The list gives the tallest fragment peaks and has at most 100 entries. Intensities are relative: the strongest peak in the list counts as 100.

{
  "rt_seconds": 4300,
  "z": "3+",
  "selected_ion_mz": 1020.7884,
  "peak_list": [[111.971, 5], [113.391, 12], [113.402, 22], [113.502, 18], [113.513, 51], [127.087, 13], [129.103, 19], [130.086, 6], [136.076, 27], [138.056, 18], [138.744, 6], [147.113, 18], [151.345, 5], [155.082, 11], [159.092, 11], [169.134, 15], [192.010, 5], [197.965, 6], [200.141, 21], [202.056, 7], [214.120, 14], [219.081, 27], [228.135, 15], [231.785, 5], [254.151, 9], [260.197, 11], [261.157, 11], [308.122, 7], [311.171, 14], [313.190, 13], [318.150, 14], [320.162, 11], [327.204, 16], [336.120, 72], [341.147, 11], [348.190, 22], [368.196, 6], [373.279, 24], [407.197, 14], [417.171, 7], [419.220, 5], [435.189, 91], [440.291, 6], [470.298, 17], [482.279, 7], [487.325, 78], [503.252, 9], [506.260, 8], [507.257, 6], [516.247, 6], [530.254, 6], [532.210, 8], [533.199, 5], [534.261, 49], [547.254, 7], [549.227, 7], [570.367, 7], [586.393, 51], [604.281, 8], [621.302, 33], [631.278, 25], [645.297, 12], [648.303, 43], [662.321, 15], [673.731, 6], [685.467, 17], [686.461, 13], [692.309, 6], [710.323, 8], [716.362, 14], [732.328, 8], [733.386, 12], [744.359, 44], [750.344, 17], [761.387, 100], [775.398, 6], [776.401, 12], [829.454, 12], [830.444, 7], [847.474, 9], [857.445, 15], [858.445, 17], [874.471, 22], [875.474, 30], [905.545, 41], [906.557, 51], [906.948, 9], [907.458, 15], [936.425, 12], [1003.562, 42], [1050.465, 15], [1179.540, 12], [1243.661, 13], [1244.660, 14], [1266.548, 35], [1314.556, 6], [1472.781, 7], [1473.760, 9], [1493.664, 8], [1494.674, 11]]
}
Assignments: y4 at 534.261, y10 at 1266.548, y5 at 621.302, b2 at 219.081, imm. Y at 136.076, y3 at 348.190, y1-H2O at 129.103, y1 at 147.113, y6 at 750.344, y8 at 1050.465, b3 at 318.150, y7 at 936.425, y12 M+1 at 1494.674, b2-CH4SO at 155.082, y2 at 261.157, imm. W at 159.092, b3-CH4SO at 254.151, y12 at 1493.664, b6 at 710.323, y6-H2O at 732.328, y5-NH3 at 604.281, b5 at 547.254, b12 at 1314.556, y1-NH3 at 130.086, b6-H2O at 692.309
Candidates, best first: {"AM(+15.99)VTQYGMSDDVGPVNLSENWESWSNK": "99%"}
Modified residues: oxidation on M2; Share of listed intensity explained: 22%; Bonds covered: 15 of 26; Protein: Mitochondrial inner membrane i-AAA protease supercomplex subunit YME1 (YME1, P32795); Residues: 628-654; Precursor neutral mass: 3059.343 Da

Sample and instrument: The origin of the sample is Saccharomyces cerevisiae. For digestion, trypsin was used. MS2 fragmentation method: HCD.